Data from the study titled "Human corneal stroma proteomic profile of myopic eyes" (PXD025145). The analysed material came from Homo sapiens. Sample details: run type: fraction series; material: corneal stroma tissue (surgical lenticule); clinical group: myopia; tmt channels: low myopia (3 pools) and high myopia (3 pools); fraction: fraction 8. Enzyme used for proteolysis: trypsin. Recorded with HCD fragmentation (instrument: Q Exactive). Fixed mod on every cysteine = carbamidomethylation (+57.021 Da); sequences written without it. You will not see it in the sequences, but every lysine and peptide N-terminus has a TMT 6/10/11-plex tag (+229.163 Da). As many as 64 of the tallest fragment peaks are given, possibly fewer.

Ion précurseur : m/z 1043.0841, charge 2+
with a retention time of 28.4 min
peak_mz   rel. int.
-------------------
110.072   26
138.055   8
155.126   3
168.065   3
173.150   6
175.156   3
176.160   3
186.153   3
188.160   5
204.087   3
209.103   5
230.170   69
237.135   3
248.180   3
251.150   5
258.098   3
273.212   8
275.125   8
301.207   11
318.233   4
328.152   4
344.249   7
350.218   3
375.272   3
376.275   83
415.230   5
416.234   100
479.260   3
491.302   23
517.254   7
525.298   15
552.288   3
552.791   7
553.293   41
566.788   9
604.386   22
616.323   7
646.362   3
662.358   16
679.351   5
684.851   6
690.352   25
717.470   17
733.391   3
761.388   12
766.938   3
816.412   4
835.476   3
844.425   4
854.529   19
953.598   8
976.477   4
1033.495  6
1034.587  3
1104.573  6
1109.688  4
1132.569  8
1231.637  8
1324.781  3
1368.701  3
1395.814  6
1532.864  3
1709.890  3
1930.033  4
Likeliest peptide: ADHHATNGVVHLIDK - 0.99
Bonds covered: 13 of 14; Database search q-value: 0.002; Source protein: Transforming growth factor-beta-induced protein ig-h3 (TGFBI, Q15582); Location: 220-234; Organism: Homo sapiens; Neutral mass: 2084.154 Da; Order taken from the database: T6-N7
Marked peaks: b2 416.23; y1 376.28; whole tag 230.17; b3 553.29; H immonium 110.07; b4 690.35; y2 491.30; y3 604.39; y5 854.53; y4 717.47; a4 662.36; a3 525.30; b5 761.39; b1 301.21; b9++ 566.79; y6 953.60; HH internal 275.13; b10 1231.64; b9 1132.57; a1 273.21; b8++ 517.25; b10++ 616.32; b11++ 684.85; y11 1395.81; b8 1033.50; a9 1104.57; HA internal 209.10; HL internal 251.15; b7 976.48; y8 1109.69; b6-H2O 844.43; y10 1324.78; b14 1709.89; b11 1368.70; a5 733.39; VHL internal 350.22; VH internal 237.14; y12++ 766.94; HLID internal 479.26; y13++ 835.48; y12 1532.86